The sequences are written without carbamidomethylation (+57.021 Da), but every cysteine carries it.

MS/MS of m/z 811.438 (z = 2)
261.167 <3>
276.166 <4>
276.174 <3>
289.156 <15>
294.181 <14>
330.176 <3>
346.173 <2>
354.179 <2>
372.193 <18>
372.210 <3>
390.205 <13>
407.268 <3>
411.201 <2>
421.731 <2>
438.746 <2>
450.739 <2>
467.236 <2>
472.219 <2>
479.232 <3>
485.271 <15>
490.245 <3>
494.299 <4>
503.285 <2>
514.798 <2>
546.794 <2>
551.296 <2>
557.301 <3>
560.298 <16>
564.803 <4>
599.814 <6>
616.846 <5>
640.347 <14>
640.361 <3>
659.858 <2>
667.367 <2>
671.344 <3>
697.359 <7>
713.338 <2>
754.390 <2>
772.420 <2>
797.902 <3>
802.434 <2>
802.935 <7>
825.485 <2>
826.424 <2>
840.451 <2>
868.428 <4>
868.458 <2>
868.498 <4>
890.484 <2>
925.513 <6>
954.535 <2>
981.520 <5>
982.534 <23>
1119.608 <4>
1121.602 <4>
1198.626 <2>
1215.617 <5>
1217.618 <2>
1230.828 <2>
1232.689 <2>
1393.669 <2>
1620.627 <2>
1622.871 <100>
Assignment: [Formyl]-FLTLHGGNLFSLFK
Chance of being right: 85%
Alternative assignments: something else (confidence 15%)
Molecular formula: C79H116N18O19
Calculated monoisotopic mass: 1620.8664 Da
Explained intensity: 51%
Cleavages seen: 11 of 13
Peak identities: 982.534 y9+ | 372.193 b3-H2O+ | 560.298 y10++ | 485.271 b4-H2O+ | 289.156 b2+ | 294.181 y2+ | 640.347 b5+ | 390.205 b3+ | 802.935 p-NH3++ | 697.359 b6+ | 925.513 y8+ | 1215.617 b11+ | 616.846 y11++ | 981.520 b9+ | 868.498 y7+ | 564.803 b10++ | 1119.608 y10+ | 868.428 b8+ | 494.299 y4+ | 407.268 y3+ | 754.390 b7+ | 667.367 y12++ | 503.285 b4+ | 551.296 y10-H2O++ | 1232.689 y11+ | 802.434 p-H2O++

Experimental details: The sample: extract: PBS wash with protease inhibitors. The enzyme used for digestion was trypsin. MS/MS acquired on timsTOF Pro.